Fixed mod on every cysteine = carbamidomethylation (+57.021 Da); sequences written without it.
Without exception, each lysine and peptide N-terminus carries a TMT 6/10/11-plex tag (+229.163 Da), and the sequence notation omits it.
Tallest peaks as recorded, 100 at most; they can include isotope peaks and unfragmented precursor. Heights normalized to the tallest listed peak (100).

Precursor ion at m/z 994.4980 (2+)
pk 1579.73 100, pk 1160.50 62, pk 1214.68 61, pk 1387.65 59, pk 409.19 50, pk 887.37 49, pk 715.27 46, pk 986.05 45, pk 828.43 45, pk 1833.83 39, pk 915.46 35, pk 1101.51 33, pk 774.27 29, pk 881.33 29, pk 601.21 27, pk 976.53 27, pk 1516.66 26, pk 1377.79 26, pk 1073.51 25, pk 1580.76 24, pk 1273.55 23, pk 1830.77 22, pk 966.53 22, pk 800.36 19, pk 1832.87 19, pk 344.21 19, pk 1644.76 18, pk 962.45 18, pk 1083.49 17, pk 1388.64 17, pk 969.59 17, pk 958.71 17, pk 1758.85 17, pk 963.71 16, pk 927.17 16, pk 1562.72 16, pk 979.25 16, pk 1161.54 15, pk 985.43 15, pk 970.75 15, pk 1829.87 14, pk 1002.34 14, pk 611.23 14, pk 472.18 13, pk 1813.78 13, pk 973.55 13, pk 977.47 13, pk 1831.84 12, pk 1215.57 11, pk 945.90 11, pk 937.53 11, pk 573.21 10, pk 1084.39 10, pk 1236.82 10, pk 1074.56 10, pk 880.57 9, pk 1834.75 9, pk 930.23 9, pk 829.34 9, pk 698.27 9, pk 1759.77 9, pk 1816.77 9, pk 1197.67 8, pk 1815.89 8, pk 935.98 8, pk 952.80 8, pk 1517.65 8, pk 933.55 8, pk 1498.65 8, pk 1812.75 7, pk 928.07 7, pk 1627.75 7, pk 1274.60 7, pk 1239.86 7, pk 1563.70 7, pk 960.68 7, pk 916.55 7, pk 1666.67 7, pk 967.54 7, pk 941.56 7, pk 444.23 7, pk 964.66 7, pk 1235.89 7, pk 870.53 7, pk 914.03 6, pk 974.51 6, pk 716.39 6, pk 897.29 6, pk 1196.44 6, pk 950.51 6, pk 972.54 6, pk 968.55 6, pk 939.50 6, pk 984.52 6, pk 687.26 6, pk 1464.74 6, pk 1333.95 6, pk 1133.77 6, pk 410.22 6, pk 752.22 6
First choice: NQENISSVLYSDSFR
ID confidence: almost certain, 99%
Mods: only the fixed ones; Molecular formula: C83[13C]4H135N22[15N]O30; Monoisotopic mass: 1986.9850 Da; Precursor error: -1.8 ppm; Neutral mass: 1986.981 Da
Annotated peaks:
- y3 +SFR, 409.19
- y5 +SD, 611.23
- y6 +Y, 774.27
- y7 +L, 887.37
- y9 +SV, 1073.51
- y10 +S, 1160.50
- y11 +I, 1273.55
- y12 +N, 1387.65
- y13 +E, 1516.66
- y14 +Q, 1644.76
- b1 +N, 344.21
- b2 +Q, 472.18
- b3 +E, 601.21
- b4 +N, 715.27
- b5 +I, 828.43
- b6 +S, 915.46
- b7 +S, 1002.34
- b8 +V, 1101.51
- b9 +L, 1214.68
- b10 +Y, 1377.79
- b11 +S, 1464.74
- b12 +D, 1579.73
- b13 +S, 1666.67
- b14 +F, 1813.78
- y13-H2O, 1498.65
- y14-NH3, 1627.75
- b4-NH3, 698.27
- b6-H2O, 897.29
- b7-H2O, 984.52
- b8-H2O, 1083.49
- b9-NH3, 1197.67
- b12-NH3, 1562.72
- a2, 444.23
- a3, 573.21
- a4, 687.26
- a5, 800.36
- y3 isotope, 410.22
- b4 isotope, 716.39
- b5 isotope, 829.34
- b6 isotope, 916.55
- y9 isotope, 1074.56
- b8-H2O isotope, 1084.39
- y10 isotope, 1161.54
- b9 isotope, 1215.57
- y11 isotope, 1274.60
- y12 isotope, 1388.64
- y13 isotope, 1517.65
- b12-NH3 isotope, 1563.70
- b12 isotope, 1580.76

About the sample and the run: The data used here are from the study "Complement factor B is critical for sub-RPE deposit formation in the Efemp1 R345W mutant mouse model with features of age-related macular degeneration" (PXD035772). In terms of species, the sample is from Mus musculus. Whole eyes minus lens; reduction, alkylation, ethanol-chloroform precipitation, trypsin digestion, TMT11 labelling, pooled, high-pH reversed-phase fractionation into 12 fractions, SPS-MS3 on Orbitrap Fusion Lumos. Digestion of the proteins employed trypsin. How were the spectra acquired? On Orbitrap Fusion Lumos, using CID. Fragment tolerance: 0.5 m/z.